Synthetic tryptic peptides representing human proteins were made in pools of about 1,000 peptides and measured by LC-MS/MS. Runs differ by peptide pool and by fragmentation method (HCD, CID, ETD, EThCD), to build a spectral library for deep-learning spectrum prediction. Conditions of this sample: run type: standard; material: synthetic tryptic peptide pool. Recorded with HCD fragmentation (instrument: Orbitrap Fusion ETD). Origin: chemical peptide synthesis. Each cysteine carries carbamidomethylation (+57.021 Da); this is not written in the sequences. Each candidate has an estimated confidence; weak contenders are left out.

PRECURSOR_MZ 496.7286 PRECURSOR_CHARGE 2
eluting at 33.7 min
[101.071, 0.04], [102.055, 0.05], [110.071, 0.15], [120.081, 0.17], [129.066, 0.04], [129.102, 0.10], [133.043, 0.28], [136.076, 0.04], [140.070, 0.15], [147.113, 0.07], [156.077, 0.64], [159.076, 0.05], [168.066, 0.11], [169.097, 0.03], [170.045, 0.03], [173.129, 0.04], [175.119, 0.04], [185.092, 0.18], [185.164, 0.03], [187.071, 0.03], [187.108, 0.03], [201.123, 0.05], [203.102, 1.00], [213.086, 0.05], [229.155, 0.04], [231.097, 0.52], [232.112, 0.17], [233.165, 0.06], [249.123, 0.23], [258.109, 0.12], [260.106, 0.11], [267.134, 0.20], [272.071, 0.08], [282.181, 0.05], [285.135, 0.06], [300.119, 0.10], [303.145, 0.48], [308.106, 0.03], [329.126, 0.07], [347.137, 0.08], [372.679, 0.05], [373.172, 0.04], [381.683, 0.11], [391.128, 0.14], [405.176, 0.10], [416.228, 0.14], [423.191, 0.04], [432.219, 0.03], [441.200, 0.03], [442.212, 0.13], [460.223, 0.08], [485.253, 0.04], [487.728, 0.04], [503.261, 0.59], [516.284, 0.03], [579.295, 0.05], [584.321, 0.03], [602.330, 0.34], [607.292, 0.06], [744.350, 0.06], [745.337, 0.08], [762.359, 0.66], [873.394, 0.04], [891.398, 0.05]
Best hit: TECVSLFH - 99%
Modified residues: only the fixed ones
Precursor mass error: -0.7 ppm
Backbone bonds with an ion: 7 of 7
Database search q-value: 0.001
Neutral mass: 991.443 Da
Peptide ends: one end was not made by the enzyme
Residues whose order the peaks leave open: none
Identified fragments: imm(E) = 102.055, imm(H) = 110.071, imm(F) = 120.081, imm(C(cam)) = 133.043, y1 = 156.077, internal VS-H2O = 169.097, internal SL-CO = 173.129, internal VS = 187.108, internal SL = 201.123, a2 = 203.102, b2-H2O = 213.086, b2 = 231.097, internal CV-CO = 232.112, internal CV = 260.106, y2-H2O = 285.135, y2 = 303.145, internal CVS-H2O = 329.126, internal CVS = 347.137, y6-H2O^2 = 372.679, y6^2 = 381.683, b3 = 391.128, y3 = 416.228, internal CVSL = 460.223, y4-H2O = 485.253, prec-H2O^2 = 487.728, y4 = 503.261, y5-H2O = 584.321, y5 = 602.330, y6-H2O = 744.350, y6 = 762.359, y7-H2O = 873.394, y7 = 891.398